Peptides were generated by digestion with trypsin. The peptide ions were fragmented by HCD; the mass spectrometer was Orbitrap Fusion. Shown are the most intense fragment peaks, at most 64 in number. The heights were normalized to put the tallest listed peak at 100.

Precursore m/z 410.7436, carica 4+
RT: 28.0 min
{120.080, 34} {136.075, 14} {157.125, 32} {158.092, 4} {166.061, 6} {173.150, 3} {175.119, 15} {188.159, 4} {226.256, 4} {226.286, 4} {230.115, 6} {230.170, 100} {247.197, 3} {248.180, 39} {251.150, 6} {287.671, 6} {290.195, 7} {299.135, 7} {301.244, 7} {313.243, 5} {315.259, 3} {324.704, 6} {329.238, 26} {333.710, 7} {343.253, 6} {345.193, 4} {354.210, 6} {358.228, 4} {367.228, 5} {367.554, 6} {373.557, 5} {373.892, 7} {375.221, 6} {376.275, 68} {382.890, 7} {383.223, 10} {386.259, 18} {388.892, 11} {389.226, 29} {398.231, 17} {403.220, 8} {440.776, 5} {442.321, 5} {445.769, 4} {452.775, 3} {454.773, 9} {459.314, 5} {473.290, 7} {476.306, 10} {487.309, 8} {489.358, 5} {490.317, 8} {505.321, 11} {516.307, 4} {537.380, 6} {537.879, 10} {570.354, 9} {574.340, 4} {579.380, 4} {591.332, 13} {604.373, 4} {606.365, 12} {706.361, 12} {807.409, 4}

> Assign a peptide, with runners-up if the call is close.
[+229.1629]-VIHSELQGGNK[+229.1629], very high

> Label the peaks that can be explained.
whole tag at 230.17 | y1 at 376.28 | b5-H2O(2+) at 389.23 | b1 at 329.24 | b5(2+) at 398.23 | b6(2+) at 454.77 | y2 at 490.32 | b4(2+) at 333.71 | y2-NH3 at 473.29 | b3(2+) at 290.20 | a1 at 301.24 | b4-H2O(2+) at 324.70 | b2 at 442.32 | b3 at 579.38 | b6-H2O(2+) at 445.77